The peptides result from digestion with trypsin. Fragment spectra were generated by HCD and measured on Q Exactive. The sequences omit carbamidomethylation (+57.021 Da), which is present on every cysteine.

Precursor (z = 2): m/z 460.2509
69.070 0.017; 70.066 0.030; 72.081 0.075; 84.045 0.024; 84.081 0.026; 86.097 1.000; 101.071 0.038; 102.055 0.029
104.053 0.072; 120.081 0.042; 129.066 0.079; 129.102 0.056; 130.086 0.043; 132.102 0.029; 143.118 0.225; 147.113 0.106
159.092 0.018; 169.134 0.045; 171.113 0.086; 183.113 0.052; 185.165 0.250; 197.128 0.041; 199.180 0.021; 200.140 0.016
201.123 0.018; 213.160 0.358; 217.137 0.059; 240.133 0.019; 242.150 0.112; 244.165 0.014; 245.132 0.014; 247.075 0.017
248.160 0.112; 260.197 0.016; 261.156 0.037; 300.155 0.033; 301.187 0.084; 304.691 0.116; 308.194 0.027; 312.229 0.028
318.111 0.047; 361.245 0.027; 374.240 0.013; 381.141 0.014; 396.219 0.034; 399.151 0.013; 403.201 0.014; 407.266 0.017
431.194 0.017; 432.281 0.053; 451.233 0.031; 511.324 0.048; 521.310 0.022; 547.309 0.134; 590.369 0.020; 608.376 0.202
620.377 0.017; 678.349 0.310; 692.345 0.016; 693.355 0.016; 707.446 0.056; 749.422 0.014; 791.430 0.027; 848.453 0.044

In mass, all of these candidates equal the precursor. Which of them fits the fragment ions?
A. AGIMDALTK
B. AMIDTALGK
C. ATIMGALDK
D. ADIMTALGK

Option A: AGIMDALTK. Matched fragment ions of the b and y series: 11 for A, 3 for B, 2 for C and 4 for D.

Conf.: 0.99
Matched peaks:
- 84.081: Imm-K-17
- 86.097: Imm-L/I
- 101.071: a2
- 104.053: Imm-M
- 129.066: b2
- 129.102: y1-18
- 130.086: y1-17
- 147.113: y1
- 217.137: int(IM-28)
- 242.150: b3
- 245.132: int(IM)
- 247.075: int(MD)
- 248.160: y2
- 318.111: int(MDA)
- 361.245: y3
- 396.219: y7(2+)
- 431.194: int(IMDA)
- 432.281: y4
- 547.309: y5
- 678.349: y6
- 791.430: y7
- 848.453: y8
Probable second peptide in the scan: GLEVFINK, charge 2, m/z 460.27; its peaks: b2 171.113, y2 261.156, b3 300.155, y3 374.240, y4 521.310, y5 620.377, y6 749.422